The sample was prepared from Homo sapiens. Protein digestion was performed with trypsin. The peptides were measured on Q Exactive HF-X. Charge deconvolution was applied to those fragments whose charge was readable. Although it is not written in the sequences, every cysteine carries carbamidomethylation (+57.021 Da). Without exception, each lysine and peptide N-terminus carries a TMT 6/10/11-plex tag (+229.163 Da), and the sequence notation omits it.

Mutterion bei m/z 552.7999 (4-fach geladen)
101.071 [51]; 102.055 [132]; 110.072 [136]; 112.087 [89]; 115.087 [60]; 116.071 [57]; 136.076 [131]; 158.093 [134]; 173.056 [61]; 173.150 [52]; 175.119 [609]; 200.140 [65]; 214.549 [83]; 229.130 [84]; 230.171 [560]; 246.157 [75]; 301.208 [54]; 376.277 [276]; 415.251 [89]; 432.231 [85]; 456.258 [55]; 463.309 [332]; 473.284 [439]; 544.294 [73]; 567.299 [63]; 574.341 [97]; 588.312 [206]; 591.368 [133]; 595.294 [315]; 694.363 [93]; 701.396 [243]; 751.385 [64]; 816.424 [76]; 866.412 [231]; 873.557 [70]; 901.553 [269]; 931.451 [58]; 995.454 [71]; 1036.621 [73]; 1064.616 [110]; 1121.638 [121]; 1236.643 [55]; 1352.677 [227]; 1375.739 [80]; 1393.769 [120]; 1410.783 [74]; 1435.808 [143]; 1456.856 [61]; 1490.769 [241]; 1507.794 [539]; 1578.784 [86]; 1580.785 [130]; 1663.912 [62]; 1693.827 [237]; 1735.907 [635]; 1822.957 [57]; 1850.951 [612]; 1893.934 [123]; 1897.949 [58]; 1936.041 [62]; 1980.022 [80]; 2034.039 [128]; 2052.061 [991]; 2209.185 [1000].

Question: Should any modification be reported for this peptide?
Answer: No modifications to list.

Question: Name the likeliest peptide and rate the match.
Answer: ANEKYGRDDIDNIAR
Posterior probability: 99%

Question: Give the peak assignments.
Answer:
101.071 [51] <none>; 102.055 [132] <immonium E>; 110.072 [136] <none>; 112.087 [89] <immonium R-NH3>; 115.087 [60] <none>; 116.071 [57] <none>; 136.076 [131] <immonium Y>; 158.093 [134] <y1-NH3>; 173.056 [61] <none>; 173.150 [52] <none>; 175.119 [609] <y1>; 200.140 [65] <none>; 214.549 [83] <none>; 229.130 [84] <y2-NH3>; 230.171 [560] <whole tag>; 246.157 [75] <y2>; 301.208 [54] <b1>; 376.277 [276] <none>; 415.251 [89] <b2>; 432.231 [85] <none>; 456.258 [55] <y4-NH3>; 463.309 [332] <none>; 473.284 [439] <y4>; 544.294 [73] <b3>; 567.299 [63] <none>; 574.341 [97] <none>; 588.312 [206] <y5>; 591.368 [133] <none>; 595.294 [315] <none>; 694.363 [93] <none>; 701.396 [243] <y6>; 751.385 [64] <none>; 816.424 [76] <y7>; 866.412 [231] <none>; 873.557 [70] <a4>; 901.553 [269] <b4>; 931.451 [58] <y8>; 995.454 [71] <none>; 1036.621 [73] <a5>; 1064.616 [110] <b5>; 1121.638 [121] <b6>; 1236.643 [55] <none>; 1352.677 [227] <none>; 1375.739 [80] <b8-NH3>; 1393.769 [120] <none>; 1410.783 [74] <none>; 1435.808 [143] <none>; 1456.856 [61] <none>; 1490.769 [241] <b9-NH3>; 1507.794 [539] <b9>; 1578.784 [86] <none>; 1580.785 [130] <none>; 1663.912 [62] <none>; 1693.827 [237] <none>; 1735.907 [635] <b11>; 1822.957 [57] <none>; 1850.951 [612] <none>; 1893.934 [123] <none>; 1897.949 [58] <none>; 1936.041 [62] <none>; 1980.022 [80] <none>; 2034.039 [128] <none>; 2052.061 [991] <none>; 2209.185 [1000] <none>.

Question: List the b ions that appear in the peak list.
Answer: b1, b2, b3, b4, b5, b6, b9 and b11.

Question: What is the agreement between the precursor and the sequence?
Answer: m/z (calc) = 552.7998; error = +0.2 ppm.

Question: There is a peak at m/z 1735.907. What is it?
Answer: That peak, m/z 1735.907, is b11: the first 11 residues (ANEKYGRDDID), charge 1+.

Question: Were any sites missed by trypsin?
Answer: 2, after K4 and R7.